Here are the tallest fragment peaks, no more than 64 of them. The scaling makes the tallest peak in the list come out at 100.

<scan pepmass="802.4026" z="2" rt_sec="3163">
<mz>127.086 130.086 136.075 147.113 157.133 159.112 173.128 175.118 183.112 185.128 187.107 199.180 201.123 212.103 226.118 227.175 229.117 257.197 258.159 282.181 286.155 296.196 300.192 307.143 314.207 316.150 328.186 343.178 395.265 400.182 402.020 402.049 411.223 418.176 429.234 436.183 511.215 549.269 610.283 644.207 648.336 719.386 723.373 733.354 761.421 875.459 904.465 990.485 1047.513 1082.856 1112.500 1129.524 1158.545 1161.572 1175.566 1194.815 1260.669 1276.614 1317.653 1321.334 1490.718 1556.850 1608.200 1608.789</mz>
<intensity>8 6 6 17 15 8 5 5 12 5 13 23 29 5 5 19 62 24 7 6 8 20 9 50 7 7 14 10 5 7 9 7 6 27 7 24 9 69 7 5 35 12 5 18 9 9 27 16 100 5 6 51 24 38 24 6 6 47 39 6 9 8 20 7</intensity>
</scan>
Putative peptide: IDVTQGDNLVLEC(cam)K, probability 0.99
Precursor error: -1.0 ppm; Source protein: Hemicentin-1 (A0A5K4FDL1); Protein's organism: Schistosoma mansoni; Precursor neutral mass: 1602.791 Da
Peak assignments: y(9) (1047.513) | y(4) (549.269) | b(2) (229.117) | y(2) (307.143) | y(11) (1276.614) | y(5) (648.336) | a(2) (201.123) | y(3)-H2O (418.176) | y(10) (1175.566) | y(3) (436.183) | y(10)-NH3 (1158.545) | y(1) (147.113) | y(8) (990.485) | b(3) (328.186) | a(3) (300.192) | y(13) (1490.718) | y(6) (761.421) | y(7) (875.459) | b(4) (429.234) | internal-GDNL (400.182) | internal-DVT (316.150) | y(1)-NH3 (130.086) | b(4)-H2O (411.223)
Looks chimeric with: VWGVEQGQC(cam)ASIIR, charge 2, m/z 801.91; its peaks: y(1) (175.118) | b(2) (286.155) | b(3) (343.178) | y(6) (719.386) | y(8) (904.465) | y(10) (1161.572) | y(12) (1317.653)

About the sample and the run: Organism(s): Schistosoma mansoni. The sample: material: esophageal fragment of adult worm; time: adult, 45 days after mouse infection. Peptides were generated by digestion with trypsin. Acquired on Q Exactive HF.